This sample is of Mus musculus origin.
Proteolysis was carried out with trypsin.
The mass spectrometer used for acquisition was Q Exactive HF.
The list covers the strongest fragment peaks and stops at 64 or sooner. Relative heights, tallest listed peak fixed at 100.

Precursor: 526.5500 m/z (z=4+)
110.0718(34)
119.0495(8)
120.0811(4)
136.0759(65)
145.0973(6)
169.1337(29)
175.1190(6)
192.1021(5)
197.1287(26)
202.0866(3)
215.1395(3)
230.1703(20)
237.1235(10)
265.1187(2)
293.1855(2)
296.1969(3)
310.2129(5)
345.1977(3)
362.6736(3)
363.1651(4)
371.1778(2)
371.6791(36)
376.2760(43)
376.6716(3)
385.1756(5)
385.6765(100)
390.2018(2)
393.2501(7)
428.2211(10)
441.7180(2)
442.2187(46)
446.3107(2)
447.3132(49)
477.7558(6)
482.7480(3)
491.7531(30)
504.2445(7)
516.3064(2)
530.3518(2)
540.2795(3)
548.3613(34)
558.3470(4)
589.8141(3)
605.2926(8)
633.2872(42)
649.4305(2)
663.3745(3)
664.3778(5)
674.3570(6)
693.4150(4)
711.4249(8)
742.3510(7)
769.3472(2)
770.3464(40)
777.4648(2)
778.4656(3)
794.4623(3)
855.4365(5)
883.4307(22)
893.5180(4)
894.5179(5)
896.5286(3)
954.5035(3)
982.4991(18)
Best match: [TMT6plex]-C[Carbamidomethyl]NEHLVPVLTYTAK[TMT6plex] [0.99]
Mods: a TMT 6/10/11-plex tag on the N-terminus, carbamidomethylation on C1 and a TMT 6/10/11-plex tag on K14
Monoisotopic mass: 2102.1600 Da
Precursor error: +5.2 ppm
Intensity explained: 82%
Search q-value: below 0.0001
Taxon: Mus musculus
Precursor neutral mass: 2102.171 Da
Order not shown by the fragments: L9-T10
Peak identities: 110.0718 -> immonium H, 136.0759 -> immonium Y, 169.1337 -> internal VP-CO, 197.1287 -> internal VP, 215.1395 -> internal LT, 230.1703 -> intact tag, 237.1235 -> internal TY-CO, 265.1187 -> internal TY, 296.1969 -> internal VPV, 310.2129 -> internal LVP, 376.2760 -> y1, 376.6716 -> b4-H2O²⁺, 385.6765 -> b4²⁺, 390.2018 -> b1, 442.2187 -> b5²⁺, 447.3132 -> y2, 482.7480 -> b6-H2O²⁺, 491.7531 -> b6²⁺, 504.2445 -> b2, 530.3518 -> y3-H2O, 540.2795 -> b7²⁺, 548.3613 -> y3, 589.8141 -> b8²⁺, 605.2926 -> a3, 633.2872 -> b3, 693.4150 -> y4-H2O, 711.4249 -> y4, 742.3510 -> a4, 770.3464 -> b4, 794.4623 -> y5-H2O, 855.4365 -> a5, 883.4307 -> b5, 954.5035 -> a6, 982.4991 -> b6